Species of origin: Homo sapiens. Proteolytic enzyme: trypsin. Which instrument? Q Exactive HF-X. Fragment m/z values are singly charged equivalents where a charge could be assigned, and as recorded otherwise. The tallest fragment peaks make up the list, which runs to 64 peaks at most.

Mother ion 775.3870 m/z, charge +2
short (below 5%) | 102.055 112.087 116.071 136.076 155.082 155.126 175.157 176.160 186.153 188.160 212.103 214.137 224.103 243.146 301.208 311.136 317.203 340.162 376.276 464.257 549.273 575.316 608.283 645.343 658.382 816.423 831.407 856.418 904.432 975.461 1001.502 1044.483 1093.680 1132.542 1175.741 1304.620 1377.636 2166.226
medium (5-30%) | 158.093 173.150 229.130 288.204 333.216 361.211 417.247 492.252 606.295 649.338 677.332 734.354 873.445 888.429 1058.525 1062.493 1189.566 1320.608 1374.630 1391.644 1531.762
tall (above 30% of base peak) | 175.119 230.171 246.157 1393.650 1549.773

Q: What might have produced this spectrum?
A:
#1 [+229.1629]-MMGGAGPGSSLEAR (99%)

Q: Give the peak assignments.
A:
  175.119 y1
  246.157 y2
  575.316 y5
  816.423 y8
  873.445 y9
  1001.502 y11
  1058.525 y12
  1189.566 y13
  361.211 b1
  492.252 b2
  549.273 b3
  606.295 b4
  677.332 b5
  734.354 b6
  831.407 b7
  888.429 b8
  975.461 b9
  1062.493 b10
  1304.620 b12
  158.093 y1-17
  229.130 y2-17
  856.418 y9-17
  1044.483 b10-18
  333.216 a1
  464.257 a2
  649.338 a5
  1549.773 parent
  155.082 GP internal
  212.103 GPG internal
  102.055 immonium E
  112.087 immonium R-17
  230.171 intact tag

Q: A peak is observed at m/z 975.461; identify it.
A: The ion b9 gives the peak at m/z 975.461; it corresponds to the first 9 residues (MMGGAGPGS), charge 1+.

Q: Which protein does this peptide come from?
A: Protein Wiz (WIZ, O95785), residues 1113 to 1126.

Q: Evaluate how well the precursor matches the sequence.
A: The m/z calculates to 775.3868, so the error is +0.2 ppm.